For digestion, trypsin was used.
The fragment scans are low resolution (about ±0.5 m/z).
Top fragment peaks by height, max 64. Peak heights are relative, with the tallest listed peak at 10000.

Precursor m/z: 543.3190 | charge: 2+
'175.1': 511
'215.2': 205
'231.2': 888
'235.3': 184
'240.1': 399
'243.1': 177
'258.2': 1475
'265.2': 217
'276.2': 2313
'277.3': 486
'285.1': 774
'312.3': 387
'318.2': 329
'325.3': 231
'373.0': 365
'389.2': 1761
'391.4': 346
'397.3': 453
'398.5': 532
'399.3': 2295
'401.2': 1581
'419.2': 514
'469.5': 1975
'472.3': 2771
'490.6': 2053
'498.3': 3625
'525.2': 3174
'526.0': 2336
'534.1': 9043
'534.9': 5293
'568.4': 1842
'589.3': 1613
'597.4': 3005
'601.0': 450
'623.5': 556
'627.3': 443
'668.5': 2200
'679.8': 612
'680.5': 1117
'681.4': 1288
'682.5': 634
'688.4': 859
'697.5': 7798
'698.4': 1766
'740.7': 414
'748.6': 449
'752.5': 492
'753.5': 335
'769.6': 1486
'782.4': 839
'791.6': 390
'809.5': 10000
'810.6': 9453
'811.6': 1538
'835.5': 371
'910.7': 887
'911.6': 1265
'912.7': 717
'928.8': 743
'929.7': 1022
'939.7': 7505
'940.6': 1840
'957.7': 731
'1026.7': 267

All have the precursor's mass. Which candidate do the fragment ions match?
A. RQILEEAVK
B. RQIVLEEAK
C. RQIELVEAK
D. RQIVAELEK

D - RQIVAELEK. Matched ions (b and y): 7 for A, 7 for B, 6 for C and 12 for D.

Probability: 0.99
Labelled peaks: 258.2 y2-H2O, 276.2 y2, 389.2 y3, 401.2 y7²⁺, 534.1 precursor-H2O²⁺, 568.4 b5, 589.3 y5, 688.4 y6, 697.5 b6, 698.4 b6+i, 911.6 y8-H2O or a8, 929.7 y8, 939.7 b8, 940.6 b8+i